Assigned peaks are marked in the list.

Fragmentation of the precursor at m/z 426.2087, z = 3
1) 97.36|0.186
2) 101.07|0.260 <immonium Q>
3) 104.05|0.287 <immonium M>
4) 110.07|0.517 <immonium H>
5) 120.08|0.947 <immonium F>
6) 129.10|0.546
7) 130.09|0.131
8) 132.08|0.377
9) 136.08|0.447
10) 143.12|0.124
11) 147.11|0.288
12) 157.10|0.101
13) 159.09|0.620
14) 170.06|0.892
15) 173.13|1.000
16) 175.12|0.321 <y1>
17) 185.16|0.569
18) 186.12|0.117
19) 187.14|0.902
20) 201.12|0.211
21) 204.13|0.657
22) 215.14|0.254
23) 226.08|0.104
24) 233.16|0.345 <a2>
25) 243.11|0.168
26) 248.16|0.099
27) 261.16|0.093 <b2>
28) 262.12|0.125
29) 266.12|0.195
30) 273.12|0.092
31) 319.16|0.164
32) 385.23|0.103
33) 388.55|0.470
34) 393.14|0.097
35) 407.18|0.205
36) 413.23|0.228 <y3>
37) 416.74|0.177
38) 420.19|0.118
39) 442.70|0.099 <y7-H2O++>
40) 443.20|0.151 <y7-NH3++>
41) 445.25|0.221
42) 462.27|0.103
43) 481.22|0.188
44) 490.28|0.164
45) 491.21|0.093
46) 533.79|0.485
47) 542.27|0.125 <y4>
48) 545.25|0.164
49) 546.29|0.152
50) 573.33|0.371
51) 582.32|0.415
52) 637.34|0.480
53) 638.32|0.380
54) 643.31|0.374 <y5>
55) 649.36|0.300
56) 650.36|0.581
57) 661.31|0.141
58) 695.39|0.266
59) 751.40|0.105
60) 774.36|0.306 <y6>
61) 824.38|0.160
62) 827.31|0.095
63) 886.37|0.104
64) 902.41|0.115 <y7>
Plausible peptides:
1. IFNQMTETHR	99%
Modifications: none
Chemical formula: C54H85N17O17S
Matched intensity: 22%
Bond coverage: 7 of 9
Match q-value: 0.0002
Protein match: UDP-sulfoquinovose synthase (Pden_2811, A1B5V1)
Species: Paracoccus denitrificans
Precursor neutral mass: 1275.604 Da
Order not shown by the fragments: I1-F2, T8-H9
Likely interfering peptide: WAGHYDGGIDGK (3+, m/z 425.86): 147.11 (y1), 204.13 (y2), 319.16 (y3), 546.29 (y6), 661.31 (y7), 824.38 (y8)

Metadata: Source species: Paracoccus denitrificans SD1. Recorded for this sample: material: cells. enzyme=trypsin. The fragmentation method was HCD, and the measurements were made on Orbitrap Exploris 480.